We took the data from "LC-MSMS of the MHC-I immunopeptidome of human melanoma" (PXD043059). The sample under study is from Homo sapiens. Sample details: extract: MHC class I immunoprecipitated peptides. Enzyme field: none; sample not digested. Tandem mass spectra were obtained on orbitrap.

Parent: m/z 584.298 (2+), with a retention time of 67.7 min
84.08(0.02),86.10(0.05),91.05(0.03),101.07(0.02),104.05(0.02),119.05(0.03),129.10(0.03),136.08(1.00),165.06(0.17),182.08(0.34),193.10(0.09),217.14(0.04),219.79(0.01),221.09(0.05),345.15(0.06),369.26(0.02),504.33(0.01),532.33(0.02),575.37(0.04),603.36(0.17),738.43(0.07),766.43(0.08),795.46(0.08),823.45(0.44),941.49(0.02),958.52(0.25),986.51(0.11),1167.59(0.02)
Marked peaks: 182.08 [y1], 345.15 [y2], 369.26 [b3], 532.33 [b4], 603.36 [b5], 766.43 [b6], 823.45 [b7], 986.51 [b8], 575.37 [a5], 958.52 [a8], 1167.59 [precursor], 193.10 [YG-CO internal], 221.09 [YG internal], 86.10 [immonium L/I], 136.08 [immonium Y]
Peptide call: RVLYAYGYY
How sure: near certain
Modifications: none
Formula: C58H78N12O14
Monoisotopic mass: 1166.5760 Da
Share of listed intensity explained: 83%
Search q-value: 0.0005
Observed mass: 1166.581 Da
Order taken from the database: R1-L3